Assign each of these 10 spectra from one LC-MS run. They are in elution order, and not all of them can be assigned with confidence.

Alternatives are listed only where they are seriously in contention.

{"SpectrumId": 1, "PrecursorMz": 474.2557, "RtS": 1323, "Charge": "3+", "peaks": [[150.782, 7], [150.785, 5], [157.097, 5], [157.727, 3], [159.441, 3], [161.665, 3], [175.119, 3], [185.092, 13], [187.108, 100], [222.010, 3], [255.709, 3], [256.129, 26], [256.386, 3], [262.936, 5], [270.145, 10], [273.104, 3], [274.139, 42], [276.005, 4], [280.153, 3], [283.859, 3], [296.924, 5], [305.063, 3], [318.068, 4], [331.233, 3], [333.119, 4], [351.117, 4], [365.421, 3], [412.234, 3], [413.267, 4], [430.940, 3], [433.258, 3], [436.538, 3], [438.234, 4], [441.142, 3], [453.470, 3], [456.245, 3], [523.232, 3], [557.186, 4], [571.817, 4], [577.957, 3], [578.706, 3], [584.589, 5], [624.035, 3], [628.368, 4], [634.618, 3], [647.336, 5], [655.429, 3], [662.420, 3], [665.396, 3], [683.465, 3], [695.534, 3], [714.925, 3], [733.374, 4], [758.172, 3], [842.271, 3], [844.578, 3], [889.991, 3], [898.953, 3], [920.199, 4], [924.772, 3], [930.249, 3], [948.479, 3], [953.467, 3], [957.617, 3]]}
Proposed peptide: unknown

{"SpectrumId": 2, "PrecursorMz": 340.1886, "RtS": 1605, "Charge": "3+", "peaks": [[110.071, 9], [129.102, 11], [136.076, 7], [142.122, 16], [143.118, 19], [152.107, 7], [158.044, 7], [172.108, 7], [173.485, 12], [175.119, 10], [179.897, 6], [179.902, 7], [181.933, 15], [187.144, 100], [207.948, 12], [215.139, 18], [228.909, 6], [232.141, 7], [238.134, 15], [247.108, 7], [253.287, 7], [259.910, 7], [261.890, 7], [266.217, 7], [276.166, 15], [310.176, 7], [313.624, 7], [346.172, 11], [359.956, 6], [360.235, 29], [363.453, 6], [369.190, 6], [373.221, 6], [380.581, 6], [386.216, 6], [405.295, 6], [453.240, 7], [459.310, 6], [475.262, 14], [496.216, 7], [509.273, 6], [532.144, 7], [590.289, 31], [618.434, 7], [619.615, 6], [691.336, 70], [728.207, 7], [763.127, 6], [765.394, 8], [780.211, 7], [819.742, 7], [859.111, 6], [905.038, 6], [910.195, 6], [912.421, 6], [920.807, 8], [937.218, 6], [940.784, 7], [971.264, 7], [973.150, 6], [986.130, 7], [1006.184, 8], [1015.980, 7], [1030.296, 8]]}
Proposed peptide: not identified

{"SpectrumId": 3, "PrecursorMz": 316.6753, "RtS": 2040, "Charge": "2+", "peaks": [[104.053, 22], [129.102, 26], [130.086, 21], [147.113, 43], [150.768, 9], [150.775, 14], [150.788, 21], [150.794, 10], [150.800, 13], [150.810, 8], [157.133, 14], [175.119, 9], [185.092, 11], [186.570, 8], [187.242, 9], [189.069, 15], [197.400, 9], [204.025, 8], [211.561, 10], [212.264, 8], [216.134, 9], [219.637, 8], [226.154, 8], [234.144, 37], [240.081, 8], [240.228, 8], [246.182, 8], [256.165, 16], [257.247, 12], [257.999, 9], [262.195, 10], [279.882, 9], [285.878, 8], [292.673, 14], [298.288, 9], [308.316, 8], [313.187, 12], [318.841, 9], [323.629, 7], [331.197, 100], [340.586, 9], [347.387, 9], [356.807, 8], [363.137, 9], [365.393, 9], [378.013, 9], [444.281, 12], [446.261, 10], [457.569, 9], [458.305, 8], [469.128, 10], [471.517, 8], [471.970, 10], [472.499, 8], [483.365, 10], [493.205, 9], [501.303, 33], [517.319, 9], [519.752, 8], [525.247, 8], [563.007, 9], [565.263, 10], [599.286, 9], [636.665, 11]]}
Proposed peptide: no peptide assigned

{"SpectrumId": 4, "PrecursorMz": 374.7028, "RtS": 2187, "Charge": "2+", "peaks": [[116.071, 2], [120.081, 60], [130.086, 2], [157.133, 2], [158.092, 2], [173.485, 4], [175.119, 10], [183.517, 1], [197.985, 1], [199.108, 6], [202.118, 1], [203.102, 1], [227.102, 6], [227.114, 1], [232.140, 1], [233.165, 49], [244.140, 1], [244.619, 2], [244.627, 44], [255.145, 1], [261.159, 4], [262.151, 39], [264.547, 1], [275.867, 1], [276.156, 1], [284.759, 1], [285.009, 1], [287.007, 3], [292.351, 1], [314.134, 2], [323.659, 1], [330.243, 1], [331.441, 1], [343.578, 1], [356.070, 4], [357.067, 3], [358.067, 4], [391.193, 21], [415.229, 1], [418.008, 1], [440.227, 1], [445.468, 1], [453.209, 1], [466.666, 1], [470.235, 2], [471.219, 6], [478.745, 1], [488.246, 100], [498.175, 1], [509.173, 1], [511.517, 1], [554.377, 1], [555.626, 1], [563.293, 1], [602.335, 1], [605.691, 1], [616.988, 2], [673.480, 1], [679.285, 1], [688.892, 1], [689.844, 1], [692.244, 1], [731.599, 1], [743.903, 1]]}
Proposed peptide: unidentified

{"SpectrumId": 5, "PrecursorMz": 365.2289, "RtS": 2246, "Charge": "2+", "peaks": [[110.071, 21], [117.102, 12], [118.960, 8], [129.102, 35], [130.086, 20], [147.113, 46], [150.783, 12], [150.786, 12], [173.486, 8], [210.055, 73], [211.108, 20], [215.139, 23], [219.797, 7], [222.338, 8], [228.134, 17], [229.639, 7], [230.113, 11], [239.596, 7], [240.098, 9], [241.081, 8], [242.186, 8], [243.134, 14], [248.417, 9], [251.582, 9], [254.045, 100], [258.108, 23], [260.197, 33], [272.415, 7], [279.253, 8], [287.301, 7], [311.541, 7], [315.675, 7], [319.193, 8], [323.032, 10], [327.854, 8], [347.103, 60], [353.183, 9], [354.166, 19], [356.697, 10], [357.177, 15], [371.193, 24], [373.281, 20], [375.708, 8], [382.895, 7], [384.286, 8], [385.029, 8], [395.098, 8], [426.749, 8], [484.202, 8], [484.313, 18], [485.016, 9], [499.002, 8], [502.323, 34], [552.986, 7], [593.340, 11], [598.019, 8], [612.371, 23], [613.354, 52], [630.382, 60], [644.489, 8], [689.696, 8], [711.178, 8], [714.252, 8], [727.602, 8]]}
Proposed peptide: DAAVLIK (very weak, 20%); or EAGVLLK (very weak, 15%); or AGVEILK (very weak, 15%)
Fragment ions for the first candidate: 129.10 y1-H2O+; 130.09 y1-NH3+; 147.11 y1+; 230.11 a3+; 240.10 b3-H2O+; 242.19 y2-H2O+; 258.11 b3+; 260.20 y2+; 357.18 b4+; 373.28 y3+

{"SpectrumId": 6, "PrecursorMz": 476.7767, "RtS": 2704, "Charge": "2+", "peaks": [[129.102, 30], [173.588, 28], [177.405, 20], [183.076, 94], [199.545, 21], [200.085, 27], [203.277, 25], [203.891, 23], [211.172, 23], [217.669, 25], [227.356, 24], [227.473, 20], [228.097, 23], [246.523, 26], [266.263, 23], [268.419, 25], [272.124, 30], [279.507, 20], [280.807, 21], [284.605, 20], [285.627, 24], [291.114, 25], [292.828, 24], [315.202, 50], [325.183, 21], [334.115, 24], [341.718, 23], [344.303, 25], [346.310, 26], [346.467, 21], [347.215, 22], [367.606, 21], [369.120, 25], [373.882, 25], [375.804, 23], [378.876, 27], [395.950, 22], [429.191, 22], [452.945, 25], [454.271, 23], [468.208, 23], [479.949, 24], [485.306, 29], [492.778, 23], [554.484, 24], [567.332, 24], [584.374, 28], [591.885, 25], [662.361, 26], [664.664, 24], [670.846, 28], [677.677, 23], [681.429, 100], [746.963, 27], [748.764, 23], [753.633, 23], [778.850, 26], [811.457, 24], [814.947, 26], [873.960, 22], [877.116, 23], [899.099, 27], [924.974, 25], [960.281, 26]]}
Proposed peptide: no reliable match

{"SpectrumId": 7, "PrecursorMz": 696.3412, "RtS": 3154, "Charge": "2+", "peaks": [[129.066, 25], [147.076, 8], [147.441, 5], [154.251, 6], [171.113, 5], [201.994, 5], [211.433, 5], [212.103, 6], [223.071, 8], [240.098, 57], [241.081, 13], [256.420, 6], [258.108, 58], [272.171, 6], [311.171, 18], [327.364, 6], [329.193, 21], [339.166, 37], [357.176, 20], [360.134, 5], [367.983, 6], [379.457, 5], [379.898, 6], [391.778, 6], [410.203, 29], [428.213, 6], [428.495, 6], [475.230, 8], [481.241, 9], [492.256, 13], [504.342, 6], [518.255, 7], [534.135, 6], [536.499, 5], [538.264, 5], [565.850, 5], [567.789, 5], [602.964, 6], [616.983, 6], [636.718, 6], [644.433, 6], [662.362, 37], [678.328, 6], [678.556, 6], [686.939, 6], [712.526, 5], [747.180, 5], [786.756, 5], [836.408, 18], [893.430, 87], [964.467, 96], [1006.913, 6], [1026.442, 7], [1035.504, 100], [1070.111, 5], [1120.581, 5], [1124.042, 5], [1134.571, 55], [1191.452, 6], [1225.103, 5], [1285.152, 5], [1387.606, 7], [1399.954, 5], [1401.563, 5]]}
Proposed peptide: no peptide assigned

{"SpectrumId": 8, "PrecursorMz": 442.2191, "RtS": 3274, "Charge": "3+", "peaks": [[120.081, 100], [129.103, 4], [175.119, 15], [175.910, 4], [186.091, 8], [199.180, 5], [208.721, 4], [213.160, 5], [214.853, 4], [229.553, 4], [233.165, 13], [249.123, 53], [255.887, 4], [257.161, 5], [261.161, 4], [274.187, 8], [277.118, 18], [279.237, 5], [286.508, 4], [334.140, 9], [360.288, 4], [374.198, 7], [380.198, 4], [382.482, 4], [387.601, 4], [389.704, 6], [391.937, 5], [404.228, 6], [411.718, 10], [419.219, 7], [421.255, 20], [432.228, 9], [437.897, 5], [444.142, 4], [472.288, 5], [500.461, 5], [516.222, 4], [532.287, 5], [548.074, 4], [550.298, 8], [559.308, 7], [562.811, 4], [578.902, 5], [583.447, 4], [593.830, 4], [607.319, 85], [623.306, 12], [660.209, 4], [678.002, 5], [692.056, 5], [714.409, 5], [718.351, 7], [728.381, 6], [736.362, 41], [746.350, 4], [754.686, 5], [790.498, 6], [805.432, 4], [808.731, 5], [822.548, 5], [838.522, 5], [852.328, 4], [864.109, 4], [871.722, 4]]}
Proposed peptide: no reliable match

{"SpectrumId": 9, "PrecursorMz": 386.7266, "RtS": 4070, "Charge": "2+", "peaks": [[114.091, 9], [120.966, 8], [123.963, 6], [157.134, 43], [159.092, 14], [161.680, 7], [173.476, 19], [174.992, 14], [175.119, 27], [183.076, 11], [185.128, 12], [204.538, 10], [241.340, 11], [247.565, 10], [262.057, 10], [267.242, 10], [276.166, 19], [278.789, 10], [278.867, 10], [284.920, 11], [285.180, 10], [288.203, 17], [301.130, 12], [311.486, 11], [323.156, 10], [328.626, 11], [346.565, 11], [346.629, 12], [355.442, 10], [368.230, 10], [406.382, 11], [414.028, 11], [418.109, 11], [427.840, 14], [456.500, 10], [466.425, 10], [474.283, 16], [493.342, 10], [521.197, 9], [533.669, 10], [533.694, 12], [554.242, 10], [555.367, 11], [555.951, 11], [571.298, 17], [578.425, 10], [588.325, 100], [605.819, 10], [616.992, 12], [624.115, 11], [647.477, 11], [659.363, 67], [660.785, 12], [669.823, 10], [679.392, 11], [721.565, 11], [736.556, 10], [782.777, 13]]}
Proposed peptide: no reliable match

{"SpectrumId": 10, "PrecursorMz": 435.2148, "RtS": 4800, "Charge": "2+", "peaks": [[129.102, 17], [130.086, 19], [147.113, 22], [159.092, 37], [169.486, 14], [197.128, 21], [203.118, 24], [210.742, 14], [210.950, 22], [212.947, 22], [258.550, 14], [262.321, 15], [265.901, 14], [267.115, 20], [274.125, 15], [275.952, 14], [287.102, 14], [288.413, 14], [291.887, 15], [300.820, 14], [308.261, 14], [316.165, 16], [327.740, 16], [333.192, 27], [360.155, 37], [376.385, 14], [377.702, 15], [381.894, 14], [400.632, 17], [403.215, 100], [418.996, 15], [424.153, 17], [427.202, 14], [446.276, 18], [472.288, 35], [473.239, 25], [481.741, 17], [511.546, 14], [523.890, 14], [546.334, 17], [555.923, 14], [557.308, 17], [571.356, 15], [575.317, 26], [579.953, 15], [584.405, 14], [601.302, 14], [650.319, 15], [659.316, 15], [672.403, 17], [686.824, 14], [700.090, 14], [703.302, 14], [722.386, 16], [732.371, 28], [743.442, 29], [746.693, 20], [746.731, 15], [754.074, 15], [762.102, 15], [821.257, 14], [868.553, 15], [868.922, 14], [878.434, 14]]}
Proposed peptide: unassigned

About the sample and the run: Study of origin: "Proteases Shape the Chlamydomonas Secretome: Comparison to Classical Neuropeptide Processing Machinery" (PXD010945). The specimen is from Chlamydomonas reinhardtii. Experimental condition: material: soluble secretome of mating gametes; extract: SDS-PAGE gel slice, tryptic digest. Protease for the digest: trypsin. MS instrument: Orbitrap Fusion.